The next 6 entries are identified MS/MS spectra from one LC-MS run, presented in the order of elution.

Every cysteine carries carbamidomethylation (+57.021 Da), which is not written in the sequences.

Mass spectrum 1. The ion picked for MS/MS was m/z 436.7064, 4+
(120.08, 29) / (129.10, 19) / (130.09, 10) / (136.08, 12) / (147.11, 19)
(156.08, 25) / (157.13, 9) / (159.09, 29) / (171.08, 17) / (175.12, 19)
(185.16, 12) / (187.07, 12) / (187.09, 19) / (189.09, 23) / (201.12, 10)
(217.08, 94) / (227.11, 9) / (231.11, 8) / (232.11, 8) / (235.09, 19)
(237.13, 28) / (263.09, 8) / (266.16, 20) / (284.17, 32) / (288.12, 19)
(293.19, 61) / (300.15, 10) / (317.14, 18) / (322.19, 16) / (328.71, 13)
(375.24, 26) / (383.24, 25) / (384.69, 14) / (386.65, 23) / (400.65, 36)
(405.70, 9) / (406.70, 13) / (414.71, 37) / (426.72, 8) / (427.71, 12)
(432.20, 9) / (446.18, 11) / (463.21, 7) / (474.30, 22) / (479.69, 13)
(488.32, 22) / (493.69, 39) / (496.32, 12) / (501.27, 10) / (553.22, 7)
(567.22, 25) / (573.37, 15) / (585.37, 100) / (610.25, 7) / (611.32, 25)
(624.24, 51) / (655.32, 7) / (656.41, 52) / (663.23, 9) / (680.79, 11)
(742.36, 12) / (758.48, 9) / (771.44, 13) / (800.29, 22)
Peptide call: RCECGHWFNLVHK isolated at M+1 (prob. 0.99)
Intensity explained: 32%
Bond coverage: 10 of 12
Ion assignments:
(120.08, 29) (imm. F) / (129.10, 19) (y1-H2O) / (130.09, 10) (y1-NH3) / (136.08, 12) (?) / (147.11, 19) (y1)
(156.08, 25) (?) / (157.13, 9) (?) / (159.09, 29) (imm. W) / (171.08, 17) (?) / (175.12, 19) (?)
(185.16, 12) (?) / (187.07, 12) (?) / (187.09, 19) (?) / (189.09, 23) (?) / (201.12, 10) (?)
(217.08, 94) (?) / (227.11, 9) (?) / (231.11, 8) (?) / (232.11, 8) (?) / (235.09, 19) (?)
(237.13, 28) (?) / (263.09, 8) (?) / (266.16, 20) (y2-H2O) / (284.17, 32) (y2) / (288.12, 19) (?)
(293.19, 61) (?) / (300.15, 10) (?) / (317.14, 18) (b2) / (322.19, 16) (?) / (328.71, 13) (?)
(375.24, 26) (?) / (383.24, 25) (y3) / (384.69, 14) (?) / (386.65, 23) (?) / (400.65, 36) (b6^2+)
(405.70, 9) (?) / (406.70, 13) (?) / (414.71, 37) (?) / (426.72, 8) (?) / (427.71, 12) (?)
(432.20, 9) (p-NH3^4+) / (446.18, 11) (b3) / (463.21, 7) (?) / (474.30, 22) (?) / (479.69, 13) (?)
(488.32, 22) (?) / (493.69, 39) (b7^2+) / (496.32, 12) (y4) / (501.27, 10) (?) / (553.22, 7) (?)
(567.22, 25) (b8^2+) / (573.37, 15) (?) / (585.37, 100) (?) / (610.25, 7) (?) / (611.32, 25) (?)
(624.24, 51) (b9^2+) / (655.32, 7) (?) / (656.41, 52) (?) / (663.23, 9) (b5) / (680.79, 11) (b10^2+)
(742.36, 12) (?) / (758.48, 9) (?) / (771.44, 13) (?) / (800.29, 22) (b6)

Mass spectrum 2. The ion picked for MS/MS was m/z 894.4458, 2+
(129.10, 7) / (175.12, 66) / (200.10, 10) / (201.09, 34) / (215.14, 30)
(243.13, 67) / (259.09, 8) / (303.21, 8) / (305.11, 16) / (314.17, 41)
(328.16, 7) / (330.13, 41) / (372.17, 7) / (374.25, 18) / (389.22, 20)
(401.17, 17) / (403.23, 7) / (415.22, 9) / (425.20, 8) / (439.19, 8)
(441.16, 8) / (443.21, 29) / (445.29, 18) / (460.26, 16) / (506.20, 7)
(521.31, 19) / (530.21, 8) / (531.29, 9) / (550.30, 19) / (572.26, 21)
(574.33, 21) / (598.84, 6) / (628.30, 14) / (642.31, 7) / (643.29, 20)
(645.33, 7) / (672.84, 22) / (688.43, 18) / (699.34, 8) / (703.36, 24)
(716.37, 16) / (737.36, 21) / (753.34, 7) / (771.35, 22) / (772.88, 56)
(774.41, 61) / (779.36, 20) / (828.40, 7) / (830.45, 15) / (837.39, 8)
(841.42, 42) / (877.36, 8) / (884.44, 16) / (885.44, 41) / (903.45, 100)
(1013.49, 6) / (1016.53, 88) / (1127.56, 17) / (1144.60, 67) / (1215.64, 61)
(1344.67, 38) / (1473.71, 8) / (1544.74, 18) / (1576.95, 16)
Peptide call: LEAEEAQLEAEEAAKR isolated at M+1 (prob. 0.99)
Intensity explained: 76%
Bond coverage: 15 of 15
Ion assignments:
(129.10, 7) (?) / (175.12, 66) (y1) / (200.10, 10) (internal-AQ) / (201.09, 34) (internal-EA) / (215.14, 30) (a2)
(243.13, 67) (b2) / (259.09, 8) (internal-EE) / (303.21, 8) (y2) / (305.11, 16) (?) / (314.17, 41) (b3)
(328.16, 7) (?) / (330.13, 41) (internal-EAE) / (372.17, 7) (?) / (374.25, 18) (y3) / (389.22, 20) (?)
(401.17, 17) (?) / (403.23, 7) (?) / (415.22, 9) (a4) / (425.20, 8) (b4-H2O) / (439.19, 8) (?)
(441.16, 8) (?) / (443.21, 29) (b4) / (445.29, 18) (y4) / (460.26, 16) (?) / (506.20, 7) (?)
(521.31, 19) (?) / (530.21, 8) (?) / (531.29, 9) (?) / (550.30, 19) (?) / (572.26, 21) (b5)
(574.33, 21) (y5) / (598.84, 6) (?) / (628.30, 14) (?) / (642.31, 7) (?) / (643.29, 20) (b6)
(645.33, 7) (?) / (672.84, 22) (y12^2+) / (688.43, 18) (?) / (699.34, 8) (?) / (703.36, 24) (y6)
(716.37, 16) (?) / (737.36, 21) (y13^2+) / (753.34, 7) (b7-H2O) / (771.35, 22) (b7) / (772.88, 56) (y14^2+)
(774.41, 61) (y7) / (779.36, 20) (?) / (828.40, 7) (y15-H2O^2+) / (830.45, 15) (?) / (837.39, 8) (y15^2+)
(841.42, 42) (?) / (877.36, 8) (?) / (884.44, 16) (b8) / (885.44, 41) (p-NH3^2+) / (903.45, 100) (y8)
(1013.49, 6) (b9) / (1016.53, 88) (y9) / (1127.56, 17) (y10-NH3) / (1144.60, 67) (y10) / (1215.64, 61) (y11)
(1344.67, 38) (y12) / (1473.71, 8) (y13) / (1544.74, 18) (y14) / (1576.95, 16) (?)

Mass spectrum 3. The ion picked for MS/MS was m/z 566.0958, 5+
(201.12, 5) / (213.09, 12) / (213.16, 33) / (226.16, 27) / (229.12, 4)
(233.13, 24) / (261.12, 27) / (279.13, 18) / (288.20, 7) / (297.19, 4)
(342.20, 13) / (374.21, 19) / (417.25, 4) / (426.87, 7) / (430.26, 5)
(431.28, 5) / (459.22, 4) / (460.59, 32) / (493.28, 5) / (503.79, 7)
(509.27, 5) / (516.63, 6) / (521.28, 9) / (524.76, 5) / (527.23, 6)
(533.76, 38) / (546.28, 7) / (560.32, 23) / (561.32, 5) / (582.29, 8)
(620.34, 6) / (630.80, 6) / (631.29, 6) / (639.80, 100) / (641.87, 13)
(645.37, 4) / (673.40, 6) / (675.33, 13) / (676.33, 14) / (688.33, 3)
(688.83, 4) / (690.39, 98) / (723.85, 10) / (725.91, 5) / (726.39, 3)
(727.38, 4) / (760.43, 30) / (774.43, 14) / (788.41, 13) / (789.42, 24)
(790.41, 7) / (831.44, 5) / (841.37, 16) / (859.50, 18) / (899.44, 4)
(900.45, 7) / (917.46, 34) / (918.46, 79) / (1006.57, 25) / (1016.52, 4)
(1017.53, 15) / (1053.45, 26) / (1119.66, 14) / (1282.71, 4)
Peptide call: PKPAKQEGDDPDPAPYLFVSLEQKR isolated at M+1 (prob. 0.99)
Intensity explained: 60%
Bond coverage: 13 of 24
Ion assignments:
(201.12, 5) (internal-SL) / (213.09, 12) (internal-DP) / (213.16, 33) (?) / (226.16, 27) (b2) / (229.12, 4) (?)
(233.13, 24) (internal-PY-CO) / (261.12, 27) (internal-PY) / (279.13, 18) (?) / (288.20, 7) (?) / (297.19, 4) (internal-KPA)
(342.20, 13) (?) / (374.21, 19) (internal-PYL) / (417.25, 4) (?) / (426.87, 7) (b12^3+) / (430.26, 5) (y7^2+)
(431.28, 5) (y3) / (459.22, 4) (b13^3+) / (460.59, 32) (y11^3+) / (493.28, 5) (?) / (503.79, 7) (y8^2+)
(509.27, 5) (?) / (516.63, 6) (y13^3+) / (521.28, 9) (internal-PYLF) / (524.76, 5) (b10-H2O^2+) / (527.23, 6) (?)
(533.76, 38) (b10^2+) / (546.28, 7) (?) / (560.32, 23) (?) / (561.32, 5) (?) / (582.29, 8) (b11^2+)
(620.34, 6) (internal-PYLFV) / (630.80, 6) (b12-H2O^2+) / (631.29, 6) (b12-NH3^2+) / (639.80, 100) (b12^2+) / (641.87, 13) (y10^2+)
(645.37, 4) (?) / (673.40, 6) (y5) / (675.33, 13) (?) / (676.33, 14) (?) / (688.33, 3) (b13^2+)
(688.83, 4) (b13^2+ iso1) / (690.39, 98) (y11^2+) / (723.85, 10) (b14^2+) / (725.91, 5) (y12^2+) / (726.39, 3) (?)
(727.38, 4) (?) / (760.43, 30) (y6) / (774.43, 14) (y13^2+) / (788.41, 13) (?) / (789.42, 24) (?)
(790.41, 7) (?) / (831.44, 5) (?) / (841.37, 16) (?) / (859.50, 18) (y7) / (899.44, 4) (?)
(900.45, 7) (?) / (917.46, 34) (?) / (918.46, 79) (?) / (1006.57, 25) (y8) / (1016.52, 4) (?)
(1017.53, 15) (?) / (1053.45, 26) (?) / (1119.66, 14) (y9) / (1282.71, 4) (y10)

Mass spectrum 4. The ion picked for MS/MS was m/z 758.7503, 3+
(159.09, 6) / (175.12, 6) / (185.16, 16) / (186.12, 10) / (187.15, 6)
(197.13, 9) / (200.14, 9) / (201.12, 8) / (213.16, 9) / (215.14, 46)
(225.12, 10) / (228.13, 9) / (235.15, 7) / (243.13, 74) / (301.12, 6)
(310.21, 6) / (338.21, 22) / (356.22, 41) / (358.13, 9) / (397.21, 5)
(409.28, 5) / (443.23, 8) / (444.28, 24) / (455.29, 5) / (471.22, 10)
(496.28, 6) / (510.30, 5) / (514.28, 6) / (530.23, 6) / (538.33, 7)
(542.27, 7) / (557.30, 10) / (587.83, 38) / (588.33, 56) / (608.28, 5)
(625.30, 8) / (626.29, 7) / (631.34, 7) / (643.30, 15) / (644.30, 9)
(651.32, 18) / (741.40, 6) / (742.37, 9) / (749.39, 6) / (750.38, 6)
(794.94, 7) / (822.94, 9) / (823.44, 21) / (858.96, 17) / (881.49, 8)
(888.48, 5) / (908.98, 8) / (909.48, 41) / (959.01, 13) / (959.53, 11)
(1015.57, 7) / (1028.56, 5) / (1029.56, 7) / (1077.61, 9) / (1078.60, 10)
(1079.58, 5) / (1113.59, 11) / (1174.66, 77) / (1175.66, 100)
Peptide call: ELLVTAGGEN(+0.98)IPPVHIEQQVK isolated at M+2 (prob. 0.90)
Intensity explained: 68%
Bond coverage: 10 of 20
Ion assignments:
(159.09, 6) (?) / (175.12, 6) (?) / (185.16, 16) (internal-LV-CO) / (186.12, 10) (?) / (187.15, 6) (?)
(197.13, 9) (internal-PV) / (200.14, 9) (internal-QV-CO) / (201.12, 8) (internal-VT) / (213.16, 9) (internal-LV) / (215.14, 46) (a2)
(225.12, 10) (b2-H2O) / (228.13, 9) (internal-QV) / (235.15, 7) (?) / (243.13, 74) (b2) / (301.12, 6) (?)
(310.21, 6) (?) / (338.21, 22) (b3-H2O) / (356.22, 41) (b3) / (358.13, 9) (?) / (397.21, 5) (?)
(409.28, 5) (?) / (443.23, 8) (?) / (444.28, 24) (?) / (455.29, 5) (b4) / (471.22, 10) (?)
(496.28, 6) (?) / (510.30, 5) (?) / (514.28, 6) (?) / (530.23, 6) (?) / (538.33, 7) (b5-H2O)
(542.27, 7) (?) / (557.30, 10) (?) / (587.83, 38) (y10^2+) / (588.33, 56) (y10^2+ iso1) / (608.28, 5) (?)
(625.30, 8) (?) / (626.29, 7) (?) / (631.34, 7) (y5) / (643.30, 15) (?) / (644.30, 9) (?)
(651.32, 18) (?) / (741.40, 6) (b8) / (742.37, 9) (?) / (749.39, 6) (?) / (750.38, 6) (?)
(794.94, 7) (?) / (822.94, 9) (?) / (823.44, 21) (y15^2+) / (858.96, 17) (y16^2+) / (881.49, 8) (y7)
(888.48, 5) (?) / (908.98, 8) (?) / (909.48, 41) (y17^2+) / (959.01, 13) (y18^2+) / (959.53, 11) (?)
(1015.57, 7) (y19^2+) / (1028.56, 5) (?) / (1029.56, 7) (?) / (1077.61, 9) (y9) / (1078.60, 10) (?)
(1079.58, 5) (?) / (1113.59, 11) (?) / (1174.66, 77) (y10) / (1175.66, 100) (y10 iso1)

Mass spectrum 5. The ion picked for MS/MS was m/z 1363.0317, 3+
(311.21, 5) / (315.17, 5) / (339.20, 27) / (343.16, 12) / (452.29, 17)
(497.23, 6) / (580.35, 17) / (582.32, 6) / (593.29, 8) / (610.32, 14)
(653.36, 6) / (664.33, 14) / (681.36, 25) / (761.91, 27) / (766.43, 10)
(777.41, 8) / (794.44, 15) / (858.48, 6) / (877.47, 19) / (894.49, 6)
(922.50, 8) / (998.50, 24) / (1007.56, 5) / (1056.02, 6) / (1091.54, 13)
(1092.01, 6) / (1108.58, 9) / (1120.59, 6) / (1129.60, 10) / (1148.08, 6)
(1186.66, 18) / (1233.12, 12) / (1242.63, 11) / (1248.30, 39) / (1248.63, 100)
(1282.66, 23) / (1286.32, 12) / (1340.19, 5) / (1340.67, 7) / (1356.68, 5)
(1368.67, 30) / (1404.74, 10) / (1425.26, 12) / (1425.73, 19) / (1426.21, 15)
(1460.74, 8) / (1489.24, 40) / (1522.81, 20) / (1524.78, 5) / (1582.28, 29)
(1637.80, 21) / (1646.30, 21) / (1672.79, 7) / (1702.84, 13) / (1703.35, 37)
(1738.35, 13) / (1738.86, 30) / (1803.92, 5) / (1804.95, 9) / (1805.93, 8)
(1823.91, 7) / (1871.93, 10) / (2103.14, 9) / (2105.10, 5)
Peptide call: DNLPGLAIQWGAIGDVGLLADTQEDHRELEVGGTLQQR isolated at M+2 (prob. 0.90)
Intensity explained: 62%
Bond coverage: 18 of 37
Ion assignments:
(311.21, 5) (?) / (315.17, 5) (a3) / (339.20, 27) (internal-PGLA) / (343.16, 12) (b3) / (452.29, 17) (internal-PGLAI)
(497.23, 6) (b5) / (580.35, 17) (internal-PGLAIQ) / (582.32, 6) (a6) / (593.29, 8) (b6-NH3) / (610.32, 14) (b6)
(653.36, 6) (a7) / (664.33, 14) (b7-NH3) / (681.36, 25) (b7) / (761.91, 27) (y13^2+) / (766.43, 10) (?)
(777.41, 8) (b8-NH3) / (794.44, 15) (b8) / (858.48, 6) (y8) / (877.47, 19) (?) / (894.49, 6) (?)
(922.50, 8) (b9) / (998.50, 24) (y17^2+) / (1007.56, 5) (?) / (1056.02, 6) (y18^2+) / (1091.54, 13) (y19^2+)
(1092.01, 6) (?) / (1108.58, 9) (b10) / (1120.59, 6) (?) / (1129.60, 10) (?) / (1148.08, 6) (y20^2+)
(1186.66, 18) (?) / (1233.12, 12) (y22^2+) / (1242.63, 11) (?) / (1248.30, 39) (?) / (1248.63, 100) (?)
(1282.66, 23) (y23^2+) / (1286.32, 12) (?) / (1340.19, 5) (y24^2+) / (1340.67, 7) (?) / (1356.68, 5) (p-NH3^3+)
(1368.67, 30) (y25^2+) / (1404.74, 10) (?) / (1425.26, 12) (?) / (1425.73, 19) (?) / (1426.21, 15) (?)
(1460.74, 8) (y27^2+) / (1489.24, 40) (y28^2+) / (1522.81, 20) (y13) / (1524.78, 5) (?) / (1582.28, 29) (y29^2+)
(1637.80, 21) (y30-NH3^2+) / (1646.30, 21) (y30^2+) / (1672.79, 7) (?) / (1702.84, 13) (y31^2+) / (1703.35, 37) (y31^2+ iso1)
(1738.35, 13) (y32^2+) / (1738.86, 30) (y32^2+ iso1) / (1803.92, 5) (?) / (1804.95, 9) (?) / (1805.93, 8) (?)
(1823.91, 7) (?) / (1871.93, 10) (y35^2+) / (2103.14, 9) (?) / (2105.10, 5) (?)

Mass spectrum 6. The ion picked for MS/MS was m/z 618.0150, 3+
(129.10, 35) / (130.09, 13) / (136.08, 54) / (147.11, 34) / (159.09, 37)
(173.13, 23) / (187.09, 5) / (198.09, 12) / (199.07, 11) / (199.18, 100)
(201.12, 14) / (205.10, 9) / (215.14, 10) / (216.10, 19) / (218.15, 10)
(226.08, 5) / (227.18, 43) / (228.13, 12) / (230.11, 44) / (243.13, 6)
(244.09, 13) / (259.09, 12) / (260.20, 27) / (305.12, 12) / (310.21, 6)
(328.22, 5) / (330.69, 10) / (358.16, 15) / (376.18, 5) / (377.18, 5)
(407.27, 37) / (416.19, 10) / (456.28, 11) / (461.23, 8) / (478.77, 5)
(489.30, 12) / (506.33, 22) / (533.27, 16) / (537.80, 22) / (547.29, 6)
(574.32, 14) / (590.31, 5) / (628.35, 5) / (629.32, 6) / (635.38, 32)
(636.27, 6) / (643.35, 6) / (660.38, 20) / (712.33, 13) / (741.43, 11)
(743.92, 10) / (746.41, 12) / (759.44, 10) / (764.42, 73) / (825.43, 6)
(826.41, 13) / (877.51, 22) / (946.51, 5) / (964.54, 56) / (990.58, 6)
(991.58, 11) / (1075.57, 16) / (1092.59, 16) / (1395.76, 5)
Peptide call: LITQFGVQSLEEVFLK isolated at M+1 (prob. 0.99)
Intensity explained: 71%
Bond coverage: 12 of 15
Ion assignments:
(129.10, 35) (y1-H2O) / (130.09, 13) (y1-NH3) / (136.08, 54) (?) / (147.11, 34) (y1) / (159.09, 37) (?)
(173.13, 23) (internal-SL-CO) / (187.09, 5) (?) / (198.09, 12) (internal-QS-H2O) / (199.07, 11) (?) / (199.18, 100) (a2)
(201.12, 14) (internal-SL) / (205.10, 9) (internal-FG) / (215.14, 10) (internal-IT) / (216.10, 19) (internal-QS) / (218.15, 10) (?)
(226.08, 5) (?) / (227.18, 43) (b2) / (228.13, 12) (internal-VQ) / (230.11, 44) (internal-TQ) / (243.13, 6) (internal-LE)
(244.09, 13) (?) / (259.09, 12) (internal-EE) / (260.20, 27) (y2) / (305.12, 12) (?) / (310.21, 6) (b3-H2O)
(328.22, 5) (b3) / (330.69, 10) (?) / (358.16, 15) (internal-EEV) / (376.18, 5) (internal-EVF) / (377.18, 5) (internal-TQF)
(407.27, 37) (y3) / (416.19, 10) (?) / (456.28, 11) (b4) / (461.23, 8) (?) / (478.77, 5) (?)
(489.30, 12) (?) / (506.33, 22) (y4) / (533.27, 16) (?) / (537.80, 22) (y9-H2O^2+) / (547.29, 6) (?)
(574.32, 14) (?) / (590.31, 5) (?) / (628.35, 5) (?) / (629.32, 6) (?) / (635.38, 32) (y5)
(636.27, 6) (?) / (643.35, 6) (b6-NH3) / (660.38, 20) (?) / (712.33, 13) (?) / (741.43, 11) (b7-H2O)
(743.92, 10) (?) / (746.41, 12) (y6-H2O) / (759.44, 10) (b7) / (764.42, 73) (y6) / (825.43, 6) (?)
(826.41, 13) (?) / (877.51, 22) (y7) / (946.51, 5) (?) / (964.54, 56) (y8) / (990.58, 6) (?)
(991.58, 11) (?) / (1075.57, 16) (y9-NH3) / (1092.59, 16) (y9) / (1395.76, 5) (y12)

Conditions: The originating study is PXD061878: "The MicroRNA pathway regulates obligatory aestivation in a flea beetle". The sample comes from Psylliodes chrysocephalus. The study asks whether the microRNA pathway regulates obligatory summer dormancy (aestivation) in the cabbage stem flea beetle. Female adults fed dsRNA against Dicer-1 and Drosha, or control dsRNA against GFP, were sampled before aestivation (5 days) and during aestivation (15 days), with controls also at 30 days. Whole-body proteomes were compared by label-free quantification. Conditions of this sample: material: whole body, adult females (pool of 4). For digestion, trypsin was used. The spectra come from Q Exactive, and fragmentation was by HCD.